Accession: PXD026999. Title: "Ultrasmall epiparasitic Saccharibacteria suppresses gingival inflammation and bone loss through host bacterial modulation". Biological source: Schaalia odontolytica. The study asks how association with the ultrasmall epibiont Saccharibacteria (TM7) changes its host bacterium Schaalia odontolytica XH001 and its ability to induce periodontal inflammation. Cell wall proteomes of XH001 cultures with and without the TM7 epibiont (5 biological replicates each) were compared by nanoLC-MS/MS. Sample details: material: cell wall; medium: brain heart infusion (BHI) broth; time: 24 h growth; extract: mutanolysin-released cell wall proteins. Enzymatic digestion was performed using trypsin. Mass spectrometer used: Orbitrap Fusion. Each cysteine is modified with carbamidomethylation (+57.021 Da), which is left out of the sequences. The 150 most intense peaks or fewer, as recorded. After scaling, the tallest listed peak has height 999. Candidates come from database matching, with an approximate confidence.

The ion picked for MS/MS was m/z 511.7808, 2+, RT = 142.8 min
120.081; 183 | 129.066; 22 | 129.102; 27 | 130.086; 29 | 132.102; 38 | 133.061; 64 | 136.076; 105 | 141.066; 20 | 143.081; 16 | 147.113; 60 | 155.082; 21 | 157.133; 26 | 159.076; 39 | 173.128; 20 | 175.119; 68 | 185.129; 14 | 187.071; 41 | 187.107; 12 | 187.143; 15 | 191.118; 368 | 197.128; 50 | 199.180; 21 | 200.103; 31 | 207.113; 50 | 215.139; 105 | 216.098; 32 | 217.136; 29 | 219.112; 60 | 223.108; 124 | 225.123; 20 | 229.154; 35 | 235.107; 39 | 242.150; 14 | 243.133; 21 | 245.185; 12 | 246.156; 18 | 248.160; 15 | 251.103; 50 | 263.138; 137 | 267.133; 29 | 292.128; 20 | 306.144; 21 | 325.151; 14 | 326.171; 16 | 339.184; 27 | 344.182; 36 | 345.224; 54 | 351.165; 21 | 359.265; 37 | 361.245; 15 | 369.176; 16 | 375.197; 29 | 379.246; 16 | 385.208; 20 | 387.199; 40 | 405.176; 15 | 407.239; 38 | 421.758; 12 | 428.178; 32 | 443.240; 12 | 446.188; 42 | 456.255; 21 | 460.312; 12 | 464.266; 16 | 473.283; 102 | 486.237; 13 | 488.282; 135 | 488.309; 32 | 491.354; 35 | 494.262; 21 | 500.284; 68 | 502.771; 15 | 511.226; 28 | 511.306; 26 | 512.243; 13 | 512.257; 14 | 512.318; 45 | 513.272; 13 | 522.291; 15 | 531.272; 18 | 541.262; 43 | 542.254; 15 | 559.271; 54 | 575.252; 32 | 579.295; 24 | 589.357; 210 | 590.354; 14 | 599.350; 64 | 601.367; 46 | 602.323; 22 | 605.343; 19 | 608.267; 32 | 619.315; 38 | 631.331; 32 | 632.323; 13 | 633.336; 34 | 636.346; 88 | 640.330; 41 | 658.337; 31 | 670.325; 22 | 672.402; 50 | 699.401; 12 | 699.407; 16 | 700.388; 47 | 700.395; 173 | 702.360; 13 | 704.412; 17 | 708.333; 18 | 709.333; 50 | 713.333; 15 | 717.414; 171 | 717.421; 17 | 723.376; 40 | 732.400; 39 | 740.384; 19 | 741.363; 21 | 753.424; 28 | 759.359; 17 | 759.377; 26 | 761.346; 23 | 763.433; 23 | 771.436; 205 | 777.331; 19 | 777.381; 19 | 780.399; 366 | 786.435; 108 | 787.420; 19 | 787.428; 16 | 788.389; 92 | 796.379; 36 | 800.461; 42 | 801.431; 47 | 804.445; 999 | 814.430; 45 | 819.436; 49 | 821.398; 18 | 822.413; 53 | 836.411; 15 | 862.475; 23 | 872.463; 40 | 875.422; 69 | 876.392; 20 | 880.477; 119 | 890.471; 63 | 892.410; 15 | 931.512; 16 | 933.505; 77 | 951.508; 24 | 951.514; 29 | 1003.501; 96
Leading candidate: AAYQEVLTK, strong
PTMs: none; Formula: C46H75N11O15; Theoretical neutral mass: 1021.5444 Da; Cleavages seen: 8 of 8; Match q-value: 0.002; From protein: Peptide methionine sulfoxide reductase MsrA (msrA, A0A0V8RXR3); Measured neutral mass: 1021.547 Da; Residues whose order the peaks leave open: none
Peak annotations: 147.113 -> y1, 248.160 -> y2, 361.245 -> y3, 460.312 -> y4, 589.357 -> y5, 717.414 -> y6, 880.477 -> y7, 951.514 -> y8, 143.081 -> b2, 306.144 -> b3, 129.102 -> y1-H2O, 130.086 -> y1-NH3, 699.401 -> y6-H2O, 700.388 -> y6-NH3, 933.505 -> y8-H2O, 502.771 -> precursor-H2O^2+, 136.076 -> Imm-Y